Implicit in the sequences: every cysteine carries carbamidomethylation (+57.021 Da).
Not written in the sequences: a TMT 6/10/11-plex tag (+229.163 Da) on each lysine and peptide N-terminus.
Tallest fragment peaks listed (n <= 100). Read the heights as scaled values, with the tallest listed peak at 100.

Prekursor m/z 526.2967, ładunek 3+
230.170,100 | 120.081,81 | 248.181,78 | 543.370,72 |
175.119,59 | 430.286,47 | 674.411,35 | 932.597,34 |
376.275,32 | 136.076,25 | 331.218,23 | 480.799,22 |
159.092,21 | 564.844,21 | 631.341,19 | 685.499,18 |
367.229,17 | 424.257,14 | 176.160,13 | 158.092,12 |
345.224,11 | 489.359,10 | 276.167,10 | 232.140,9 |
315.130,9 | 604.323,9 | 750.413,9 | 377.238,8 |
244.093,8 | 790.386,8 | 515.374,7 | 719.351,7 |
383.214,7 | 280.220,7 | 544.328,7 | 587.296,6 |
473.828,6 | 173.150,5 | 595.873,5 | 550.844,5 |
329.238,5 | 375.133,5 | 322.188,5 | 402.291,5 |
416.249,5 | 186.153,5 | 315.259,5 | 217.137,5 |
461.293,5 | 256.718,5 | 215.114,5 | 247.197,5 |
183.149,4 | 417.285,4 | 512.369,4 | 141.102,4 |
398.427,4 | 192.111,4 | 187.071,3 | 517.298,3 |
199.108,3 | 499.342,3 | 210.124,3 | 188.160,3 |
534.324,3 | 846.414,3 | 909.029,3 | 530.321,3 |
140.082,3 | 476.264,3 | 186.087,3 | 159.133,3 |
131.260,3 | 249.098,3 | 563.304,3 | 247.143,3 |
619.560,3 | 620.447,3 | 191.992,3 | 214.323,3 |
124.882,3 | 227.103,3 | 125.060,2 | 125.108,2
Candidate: TVLMLADQMIGR
Match probability: 99%
PTMs: only the fixed ones; Chemical formula: C65[13C]4H122N17[15N]O19S2; Calculated mass: 1575.8680 Da; Mass error: +0.2 ppm; Explained intensity: 41%
Fragment assignments: y1-NH3 = 158.09; y1 = 175.12; y2-NH3 = 215.11; tag ion = 230.17; y2 = 232.14; internal-ADQ = 315.13; b1 = 331.22; y3 = 345.22; internal-DQM = 375.13; a2 = 402.29; b2 = 430.29; y4 = 476.26; a3 = 515.37; b3 = 543.37; y5-NH3 = 587.30; y5 = 604.32; b4 = 674.41; y6 = 719.35; y7 = 790.39

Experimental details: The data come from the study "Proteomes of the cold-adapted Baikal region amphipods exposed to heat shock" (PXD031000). Sample conditions: organism: Eulimnogammarus cyaneus; material: whole body; mixed conditions: heat shock (24.6 °C, 24 h), control 6 °C before and after exposition, pooled reference. Digestion was done with trypsin. For these measurements the instrument was Q Exactive. Fragments with a clear isotope pattern were recalculated as singly charged ions.